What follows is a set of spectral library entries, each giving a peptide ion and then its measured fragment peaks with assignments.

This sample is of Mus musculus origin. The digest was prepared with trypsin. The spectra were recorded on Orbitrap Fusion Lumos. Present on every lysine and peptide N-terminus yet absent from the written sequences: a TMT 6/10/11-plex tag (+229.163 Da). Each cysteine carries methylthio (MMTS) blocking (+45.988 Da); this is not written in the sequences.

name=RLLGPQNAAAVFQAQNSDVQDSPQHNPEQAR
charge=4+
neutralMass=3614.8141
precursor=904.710
# m/z  Rel. Int.  ion
101.0706  7  immonium Q
110.0710  11  immonium H
120.0804  20  immonium F
175.1184  13  y1
178.3217  31
200.1024  7  internal QA
230.1697  8  intact tag
246.1555  6  y2
252.1086  6  internal HN
276.1339  15  internal FQ
374.2142  10  y3
426.2091  8  y7++
428.1405  5
447.7894  6  b6++
504.8107  27  b7++
526.3318  14
531.8162  8  b8-NH3++
538.7651  8  y9++
540.3293  35  b8++
561.8508  7
575.8480  63  b9++
582.2811  13  y10++
597.3691  8
600.3096  70  y5
611.3667  100  b10++
612.4395  6  b3
646.9037  9
652.4338  6  b4-NH3
660.9009  65  b11++
697.3272  7  y6-NH3
714.3527  41  y6
734.4354  25  b12++
734.9373  25  b12++ iso1
742.9483  9
753.3582  8  y13++
798.4645  29  b13++
798.9656  33  b13++ iso1
833.9828  13  b14++
851.4113  27  y7
854.3865  9  y15++
898.0134  5  b15++
898.5144  10  b15++ iso1
900.7086  8
900.9552  9
935.0227  5
955.5303  6
979.4694  8  y8
1011.4550  8
1056.0632  6  b18++
1056.5638  15
1076.5228  39  y9
1122.6940  5  a9
1149.0198  9
1150.6899  8  b9
1163.5552  28  y10
1193.7321  8  a10
1221.7264  19  b10
1278.5820  17  y11
1292.7993  13  a11
1320.7937  14  b11
1390.6156  5
1406.6403  12  y12
1467.8651  8  b12
1505.7084  6  y13
Reliability: 0.99

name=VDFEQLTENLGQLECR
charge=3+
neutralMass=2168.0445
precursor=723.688
# m/z  Rel. Int.  ion
101.0708  11  immonium Q
102.0548  17  immonium E
120.0806  25  immonium F
175.1186  16  y1
178.3239  12
186.0870  8  internal GQ
197.1281  11  internal LT-H2O
200.1390  5  internal NL-CO
203.1023  5  internal TE-CO
213.0866  5  internal TE-H2O
215.1387  6  internal LT
225.1230  5  internal LE-H2O
226.0818  6  internal EN-H2O
228.1340  4  internal NL
230.1698  30  intact tag
231.0971  9  internal TE
242.1496  4  internal QL
243.1337  6  internal LE
244.0924  5  internal EN
299.1713  7  internal LGQ
301.2434  4  a1
307.0891  5  y2-NH3
308.1601  6
324.1158  24  y2
325.1872  5
326.1710  5
329.2383  7  b1
345.1403  7  internal TEN
360.6917  10
376.2753  18
424.7205  6
444.2650  36  b2
453.1578  11  y3
522.7809  7
531.7864  6
563.3386  7  a3
566.2421  16  y4
584.8702  9
591.3334  56  b3
662.4078  7
692.3817  13  a4
694.3004  8  y5
709.8707  6
720.3759  75  b4
734.2958  4  y6-NH3
737.4025  11
751.3219  85  y6
775.4915  9
820.4391  16  a5
830.4243  4  b5-H2O
848.4340  100  b5
864.4054  23  y7
933.5219  5  a6
961.4236  6  y8-NH3
961.5178  22  b6
978.4479  32  y8
1044.5541  8  b7-H2O
1062.5657  6  b7
1090.4689  7  y9-NH3
1107.4911  21  y9
1191.5105  7  y10-NH3
1191.6102  5  b8
1208.5372  19  y10
1305.6450  5  b9
Reliability: 0.99

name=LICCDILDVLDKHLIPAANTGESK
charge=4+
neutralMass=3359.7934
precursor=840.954
# m/z  Rel. Int.  ion
110.0711  27  immonium H
141.1020  8  internal PA-CO
169.0968  13  internal PA
178.3220  32
230.1698  59  intact tag
240.1340  11  internal PAA
251.1498  6  internal HL
315.2592  6  a1
330.2701  6
343.2541  17  b1
348.2236  7
354.1770  8  internal PAAN
376.2753  28  y1
456.3380  23  b2
463.3074  45  y2
467.3286  7
473.2918  12  internal DK
491.7248  15
543.7880  6  y9-NH3++
548.2668  12
552.2980  18  y9++
582.3551  7
586.3757  16  internal LDK
592.3495  21  y3
605.3347  12  b3
610.3508  6  internal DKH
649.3716  67  y4
668.6897  34
678.0212  44  b13+++
695.4394  11
706.3851  11
715.7162  34  b14+++
723.4355  13  internal LDKH
750.4194  29  y5
753.4103  21  b15+++
754.3315  6  b4
800.4717  8
836.5183  8
864.4614  30  y6
869.3581  100  b5
934.0012  10
935.4989  22  y7
937.5270  7
947.9980  59  b12++
982.4420  54  b6
1002.5302  8
1003.0309  13
1006.5350  14  y8
1016.5276  37  b13++
1022.6192  6
1059.5715  9
1073.0696  27  b14++
1085.5779  13  y9-H2O
1086.5640  16  y9-NH3
1095.5256  13  b7
1103.5880  95  y9
1116.1163  6
1129.6108  19  b15++
1130.1127  31  b15++ iso1
1163.7001  7
1210.5522  56  b8
1216.6735  10  y10
1309.6217  10  b9
1537.7317  11  b11
Reliability: 0.99

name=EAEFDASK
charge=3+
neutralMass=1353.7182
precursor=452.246
# m/z  Rel. Int.  ion
102.0549  4  immonium E
120.0806  59  immonium F
141.0656  1  internal AS-H2O
159.0762  7  internal AS
176.1593  2
178.3258  2
187.0711  3  internal DA
217.0967  1
223.1519  1  y2-H2O++
228.0976  1
230.1699  14  intact tag
231.1125  4
232.1573  5  y2++
235.1075  2  internal FD-CO
237.1496  1
259.1077  1
263.1024  11  internal FD
304.1403  2
305.1436  3
307.1785  1
316.1844  1  y4-H2O++
330.6815  2
331.2179  4  a1
359.2126  16  b1
374.1347  1
375.2724  1
376.2754  49  y1
402.2546  6  a2
412.2386  2  b2-H2O
424.2163  1
430.2495  35  b2
445.2971  3  y2-H2O
462.3042  2
463.3073  83  y2
473.2917  4
516.3337  7  y3-H2O
531.2969  19  a3
534.3443  34  y3
541.2812  3  b3-H2O
558.2893  2
559.2919  100  b3
613.3502  2
631.3606  5  y4-H2O
649.3714  14  y4
660.3549  3
678.3654  7  a4
688.3500  4  b4-H2O
706.3604  19  b4
723.3871  1
749.4018  2
796.4401  1  y5
803.3757  3  b5-H2O
821.3867  51  b5
892.4225  2  b6
Reliability: 0.99

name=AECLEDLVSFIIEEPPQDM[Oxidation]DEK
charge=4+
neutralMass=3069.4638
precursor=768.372
# m/z  Rel. Int.  ion
102.0546  5  immonium E
120.0803  26  immonium F
199.1798  10
207.1121  5
215.1383  7
225.1227  5
226.1179  5
227.1748  8
230.1696  11  intact tag
233.1641  5
235.1071  7
243.1333  15
245.0761  8
310.2120  17
323.1709  6  internal PPQ
338.2069  4
341.1452  5  internal PQD
348.1911  6  internal SFI
358.2282  11
376.2750  19  y1
411.1896  5
430.2491  5  b2
438.1974  7  internal PPQD
468.7031  6
505.2950  7
505.3179  16  y2
511.7598  5
520.7652  8
522.2626  6  y7-CH4SO++
525.2451  7
554.2625  13  y7++
570.7896  32  y8-CH4SO++
579.2460  15  b3
602.7886  60  y8++
609.2903  5
620.3445  15  y3
634.3390  19
692.3301  19  b4
703.3819  7  y4-CH4SO
818.4086  10  y5-CH4SO
821.3727  12  b5
882.4065  8  y5
936.3994  100  b6
945.4539  8
955.4340  14
973.4450  54
1040.5234  14
1043.5184  8  y7-CH4SO
1049.4828  29  b7
1058.5341  20
1068.5183  53
1086.5289  75
1107.5172  8  y7
1140.5717  13  y8-CH4SO
1148.5513  7  b8
1153.6069  9
1171.6184  11
1181.6025  36
1199.6128  32
1204.5692  12  y8
1217.5729  18  b9-H2O
1235.5826  6  b9
1294.6858  5
1423.7283  7
Reliability: 0.99